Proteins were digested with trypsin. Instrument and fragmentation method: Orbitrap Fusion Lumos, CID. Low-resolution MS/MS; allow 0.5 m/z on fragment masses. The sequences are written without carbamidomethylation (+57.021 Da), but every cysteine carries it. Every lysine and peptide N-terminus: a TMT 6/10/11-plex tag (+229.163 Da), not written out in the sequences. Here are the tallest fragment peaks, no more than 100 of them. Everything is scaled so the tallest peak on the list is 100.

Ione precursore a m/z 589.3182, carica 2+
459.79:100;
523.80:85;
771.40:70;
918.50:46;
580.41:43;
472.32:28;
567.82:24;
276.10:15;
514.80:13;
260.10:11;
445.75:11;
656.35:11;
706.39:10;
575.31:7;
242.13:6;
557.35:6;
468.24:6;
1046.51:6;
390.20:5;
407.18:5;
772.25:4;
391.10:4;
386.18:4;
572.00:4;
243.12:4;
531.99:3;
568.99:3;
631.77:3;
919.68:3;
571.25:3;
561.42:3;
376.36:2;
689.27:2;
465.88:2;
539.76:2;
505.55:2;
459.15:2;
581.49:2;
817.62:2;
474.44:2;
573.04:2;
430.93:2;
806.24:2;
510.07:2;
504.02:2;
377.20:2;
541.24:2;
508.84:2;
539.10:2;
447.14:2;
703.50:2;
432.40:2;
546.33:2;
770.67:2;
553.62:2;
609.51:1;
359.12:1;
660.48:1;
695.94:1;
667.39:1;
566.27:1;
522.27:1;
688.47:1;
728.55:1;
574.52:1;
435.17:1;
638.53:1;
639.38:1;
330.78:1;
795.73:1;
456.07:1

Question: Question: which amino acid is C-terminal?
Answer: The residue is leucine or isoleucine (L/I).

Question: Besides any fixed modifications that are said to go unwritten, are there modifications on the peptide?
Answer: None to report.

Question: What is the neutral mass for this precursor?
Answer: By the relation M = (m/z − 1.00728) × 2, M is 1176.622 Da.

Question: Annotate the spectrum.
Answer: 260.10 y2 +QL; 407.18 y3 +F; 706.39 y6 +PSD; 472.32 b2 +EL; 656.35 b4 +PS; 771.40 b5 +D; 918.50 b6 +F; 1046.51 b7 +Q; 242.13 y2-H2O; 390.20 y3-NH3; 689.27 y6-NH3; 580.41 prec-H2O++; 772.25 b5 isotope; 919.68 b6 isotope

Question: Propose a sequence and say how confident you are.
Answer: ELPSDFQL
Estimated probability: 99%
Not ruled out: -